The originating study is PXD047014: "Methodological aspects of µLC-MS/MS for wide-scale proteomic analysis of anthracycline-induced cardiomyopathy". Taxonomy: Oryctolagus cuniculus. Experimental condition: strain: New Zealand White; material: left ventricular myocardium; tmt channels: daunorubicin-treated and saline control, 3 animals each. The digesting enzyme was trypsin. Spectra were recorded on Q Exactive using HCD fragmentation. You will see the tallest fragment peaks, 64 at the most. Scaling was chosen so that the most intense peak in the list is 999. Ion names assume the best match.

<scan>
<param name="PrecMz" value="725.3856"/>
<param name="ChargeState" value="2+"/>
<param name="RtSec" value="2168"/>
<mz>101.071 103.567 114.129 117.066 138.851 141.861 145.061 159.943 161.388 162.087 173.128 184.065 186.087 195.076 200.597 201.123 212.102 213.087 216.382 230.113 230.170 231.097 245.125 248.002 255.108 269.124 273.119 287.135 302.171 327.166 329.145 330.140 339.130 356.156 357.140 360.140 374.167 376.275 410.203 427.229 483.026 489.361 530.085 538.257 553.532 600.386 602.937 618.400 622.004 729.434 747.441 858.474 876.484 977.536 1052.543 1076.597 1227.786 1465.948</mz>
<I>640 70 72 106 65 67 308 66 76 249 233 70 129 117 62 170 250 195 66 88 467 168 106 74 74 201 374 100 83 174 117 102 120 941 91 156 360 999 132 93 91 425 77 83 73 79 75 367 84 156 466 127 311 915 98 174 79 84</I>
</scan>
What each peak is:
mz,ion
376.275,y1 +K(+229.16)
489.361,y2 +I
618.400,y3 +E
747.441,y4 +E
876.484,y5 +E
977.536,y6 +T
1076.597,y7 +V
145.061,b2 +SG
273.119,b3 +Q
374.167,b4 +T
600.386,y3-H2O
729.434,y4-H2O
858.474,y5-H2O
255.108,b3-H2O
356.156,b4-H2O
357.140,b4-NH3
117.066,a2
245.125,a3
173.128,internal TV-CO
186.087,internal GQ
201.123,internal TV
212.102,internal QT-H2O
213.087,internal TE-H2O
230.113,internal QT
231.097,internal TE
269.124,internal GQT-H2O
287.135,internal GQT
302.171,internal TVT
360.140,internal TEE
101.071,imm(Q)
230.170,tag ion
Ranking: {"SGQTVTEEEIK(+229.16)": "99%"}
PTMs: a TMT 6/10/11-plex tag on K11
Chemical formula: C58[13C]4H105N14[15N]O24
Theoretical neutral mass: 1448.7561 Da
Precursor mass error: +0.3 ppm
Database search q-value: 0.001
From protein: Medium-chain acyl-CoA ligase ACSF2, mitochondrial (ACSF2, G1SI37)
Protein positions: 560-570
Neutral mass: 1448.757 Da
Order not shown by the fragments: S1-G2